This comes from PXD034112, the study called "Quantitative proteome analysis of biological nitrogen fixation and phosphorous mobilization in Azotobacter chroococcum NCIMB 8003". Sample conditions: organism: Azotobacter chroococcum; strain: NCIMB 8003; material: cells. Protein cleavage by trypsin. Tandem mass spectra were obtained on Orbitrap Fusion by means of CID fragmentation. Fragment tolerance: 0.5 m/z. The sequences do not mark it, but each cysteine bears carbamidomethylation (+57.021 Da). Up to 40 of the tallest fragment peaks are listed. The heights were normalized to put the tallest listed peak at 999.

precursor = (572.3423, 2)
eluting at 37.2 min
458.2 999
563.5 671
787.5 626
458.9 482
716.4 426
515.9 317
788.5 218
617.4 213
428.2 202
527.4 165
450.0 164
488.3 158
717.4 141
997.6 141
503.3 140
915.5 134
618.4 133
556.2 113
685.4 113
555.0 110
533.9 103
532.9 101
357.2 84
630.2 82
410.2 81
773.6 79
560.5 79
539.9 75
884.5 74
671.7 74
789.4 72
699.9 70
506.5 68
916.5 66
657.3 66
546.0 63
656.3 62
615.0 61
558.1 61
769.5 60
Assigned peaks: {"b3": 357.2, "b4-18": 410.2, "b4": 428.2, "y8^2": 458.2, "y4": 488.3, "y9^2": 515.9, "b5": 527.4, "prec-18^2": 563.5, "y5": 617.4, "b6": 656.3, "y6": 716.4, "y6+i": 717.4, "y7-18": 769.5, "y7": 787.5, "y7+i": 788.5, "b8": 884.5, "y8": 915.5, "y8+i": 916.5, "b9": 997.6}
Sequence: LDKAVEEVIK, confident, 99%
PTMs: none | Error: +13.4 ppm | Observed mass: 1142.670 Da | Residues the ladder does not order: E7-V8